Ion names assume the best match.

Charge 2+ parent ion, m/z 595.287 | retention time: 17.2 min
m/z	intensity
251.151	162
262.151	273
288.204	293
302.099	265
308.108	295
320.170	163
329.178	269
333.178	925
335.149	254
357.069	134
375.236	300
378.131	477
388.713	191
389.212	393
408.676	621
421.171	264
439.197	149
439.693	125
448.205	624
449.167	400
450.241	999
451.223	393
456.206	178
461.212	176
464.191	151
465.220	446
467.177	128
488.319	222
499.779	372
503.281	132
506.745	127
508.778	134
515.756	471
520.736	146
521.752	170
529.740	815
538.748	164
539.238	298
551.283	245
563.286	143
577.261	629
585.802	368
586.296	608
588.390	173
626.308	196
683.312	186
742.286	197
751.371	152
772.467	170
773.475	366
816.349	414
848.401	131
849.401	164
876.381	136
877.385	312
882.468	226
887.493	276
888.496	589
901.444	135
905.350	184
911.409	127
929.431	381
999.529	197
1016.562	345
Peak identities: 626.308 -> y5, 882.468 -> y7, 521.752 -> y8(2+), 308.108 -> b2, 816.349 -> b6, 408.676 -> b6(2+), 929.431 -> b7, 465.220 -> b7(2+), 529.740 -> b8(2+), 683.312 -> b5-18, 911.409 -> b7-18, 456.206 -> b7-18(2+), 520.736 -> b8-18(2+)
Best candidate: FC[Carbamidomethyl]QKHDIEL 0.99
Modified residues: carbamidomethylation on C2; Chemical formula: C52H80N14O16S; Intensity explained: 22%; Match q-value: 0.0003; Source protein: Serine/threonine protein kinase (MXAN_6183, Q1CZ59); Order taken from the database: Q3-K4, H5-D6

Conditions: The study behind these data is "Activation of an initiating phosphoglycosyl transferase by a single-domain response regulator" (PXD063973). Derived from Myxococcus xanthus DK 1622. Sample details: strain: DK1622 background; material: cells. Protein digestion was performed with trypsin. Setup: Orbitrap Exploris 480, HCD.